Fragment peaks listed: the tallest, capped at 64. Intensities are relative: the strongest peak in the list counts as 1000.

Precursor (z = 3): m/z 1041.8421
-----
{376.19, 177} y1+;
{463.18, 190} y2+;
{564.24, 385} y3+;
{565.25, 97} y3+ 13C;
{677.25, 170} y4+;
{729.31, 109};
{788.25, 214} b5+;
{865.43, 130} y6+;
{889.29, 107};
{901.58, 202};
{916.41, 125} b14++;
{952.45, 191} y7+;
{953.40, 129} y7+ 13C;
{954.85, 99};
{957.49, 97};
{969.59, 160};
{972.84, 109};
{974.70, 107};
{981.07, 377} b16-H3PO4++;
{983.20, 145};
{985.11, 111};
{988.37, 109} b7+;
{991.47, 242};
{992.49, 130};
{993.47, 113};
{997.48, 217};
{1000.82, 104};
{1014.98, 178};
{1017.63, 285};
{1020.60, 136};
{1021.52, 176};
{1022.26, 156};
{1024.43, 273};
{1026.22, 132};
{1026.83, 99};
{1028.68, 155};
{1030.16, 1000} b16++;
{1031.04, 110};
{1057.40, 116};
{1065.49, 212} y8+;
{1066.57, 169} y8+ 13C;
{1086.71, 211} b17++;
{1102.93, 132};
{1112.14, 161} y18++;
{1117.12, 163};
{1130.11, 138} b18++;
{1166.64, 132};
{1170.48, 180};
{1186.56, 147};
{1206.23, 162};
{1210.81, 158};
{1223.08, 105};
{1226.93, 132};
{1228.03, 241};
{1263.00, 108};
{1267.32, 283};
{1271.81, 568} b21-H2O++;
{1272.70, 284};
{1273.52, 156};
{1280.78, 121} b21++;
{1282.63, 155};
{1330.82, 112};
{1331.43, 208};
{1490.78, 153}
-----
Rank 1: [TMT6plex]-EDSNILSFDS[Phospho]DGNQNILSSTLTSK[TMT6plex]
Certainty: about even, 60%
Other candidates: [TMT6plex]-EDSNILS[Phospho]FDSDGNQNILSSTLTSK[TMT6plex] (less likely, 30%)
Same sequence; the site is what is uncertain.
Observed mass: 3122.504 Da

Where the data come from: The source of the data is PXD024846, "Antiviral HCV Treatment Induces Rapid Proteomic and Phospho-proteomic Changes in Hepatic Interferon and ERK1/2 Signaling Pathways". Source species: Homo sapiens. Sample conditions: material: liver biopsy; clinical group: chronic hepatitis C virus infection; treatment: before and after direct-acting antiviral therapy mixed in TMT plex. Mass spectrometer: Orbitrap Fusion. Low-resolution MS/MS; allow 0.5 m/z on fragment masses.